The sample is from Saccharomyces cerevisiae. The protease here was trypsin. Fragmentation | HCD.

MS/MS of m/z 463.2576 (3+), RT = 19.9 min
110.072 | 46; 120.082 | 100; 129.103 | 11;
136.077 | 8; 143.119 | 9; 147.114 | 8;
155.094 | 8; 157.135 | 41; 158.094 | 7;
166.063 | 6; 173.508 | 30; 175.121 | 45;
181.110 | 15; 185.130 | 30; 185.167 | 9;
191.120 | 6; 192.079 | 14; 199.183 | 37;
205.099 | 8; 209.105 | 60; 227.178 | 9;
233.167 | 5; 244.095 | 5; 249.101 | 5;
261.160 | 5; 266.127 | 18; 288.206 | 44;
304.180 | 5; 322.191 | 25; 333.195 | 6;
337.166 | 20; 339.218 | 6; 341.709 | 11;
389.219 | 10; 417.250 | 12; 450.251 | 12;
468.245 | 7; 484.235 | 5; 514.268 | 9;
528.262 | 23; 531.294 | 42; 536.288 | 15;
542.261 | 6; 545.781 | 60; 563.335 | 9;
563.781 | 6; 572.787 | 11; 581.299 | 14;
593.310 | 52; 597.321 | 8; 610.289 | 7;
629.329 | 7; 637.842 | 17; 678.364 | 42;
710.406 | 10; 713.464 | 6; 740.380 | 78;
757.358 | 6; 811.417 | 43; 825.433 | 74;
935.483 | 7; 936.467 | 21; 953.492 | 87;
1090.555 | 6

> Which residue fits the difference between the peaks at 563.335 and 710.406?
With a residue mass of 147.068, phenylalanine (F) matches the gap of 147.071.

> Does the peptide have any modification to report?
No modifications to list.

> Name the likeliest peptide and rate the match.
ILAHQFFNELR (0.99)

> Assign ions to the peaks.
| m/z | ion |
|---|---|
| 120.082 | Imm-F |
| 953.492 | y7 |
| 825.433 | y6 |
| 209.105 | internal AH |
| 545.781 | y8++ |
| 110.072 | Imm-H |
| 175.121 | y1 |
| 288.206 | y2 |
| 678.364 | y5 |
| 531.294 | y4 |
| 157.135 | internal LA-CO |
| 199.183 | a2 |
| 185.130 | internal LA |
| 322.191 | internal LAH |
| 936.467 | y7-NH3 |
| 337.166 | internal AHQ |
| 266.127 | internal HQ |
| 637.842 | y10++ |
| 181.110 | internal AH-CO |
| 581.299 | y9++ |
| 450.251 | internal LAHQ |
| 417.250 | y3 |
| 572.787 | y9-NH3++ |
| 710.406 | b6 |
| 514.268 | y4-NH3 |
| 563.335 | b5 |
| 227.178 | b2 |
| 158.094 | y1-NH3 |
| 629.329 | y10-NH3++ |
| 935.483 | y7-H2O |
| 468.245 | y7-H2O++ |
| 1090.555 | y8 |
| 244.095 | internal NE |
| 484.235 | internal AHQF |

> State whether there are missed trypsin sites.
It has none.

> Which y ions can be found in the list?
y1, y2, y3, y4, y5, y6, y7, y8, y9 and y10.

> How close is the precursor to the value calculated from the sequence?
Referenced to the computed m/z of 463.2542, the error is +7.3 ppm.